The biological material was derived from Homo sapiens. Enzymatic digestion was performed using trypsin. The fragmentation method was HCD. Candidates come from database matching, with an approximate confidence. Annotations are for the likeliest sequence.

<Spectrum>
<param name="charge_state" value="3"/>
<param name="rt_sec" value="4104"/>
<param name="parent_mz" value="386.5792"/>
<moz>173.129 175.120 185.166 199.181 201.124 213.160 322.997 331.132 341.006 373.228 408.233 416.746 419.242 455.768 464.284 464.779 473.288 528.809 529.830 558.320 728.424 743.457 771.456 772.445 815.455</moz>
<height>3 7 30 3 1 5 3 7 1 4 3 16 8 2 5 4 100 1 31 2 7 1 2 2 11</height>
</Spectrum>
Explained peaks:
175.120	y_1
419.242	y_3
373.228	y_6^2
416.746	y_7^2
473.288	y_8^2
529.830	y_9^2
213.160	b_2
558.320	y_4-17
728.424	y_6-17
815.455	y_7-17
408.233	y_7-17^2
464.284	y_8-18^2
464.779	y_8-17^2
185.166	a_2
173.129	int. LS-28
201.124	int. LS
Top candidate: VILSGLRPFR
Posterior probability: 99%
Next best: nothing close
Elemental formula: C54H92N16O12; Theoretical neutral mass: 1156.7081 Da; Mass error: +6.6 ppm; Matched intensity: 91%; Bonds covered: 6 of 9; Organism: Homo sapiens; Measured neutral mass: 1156.716 Da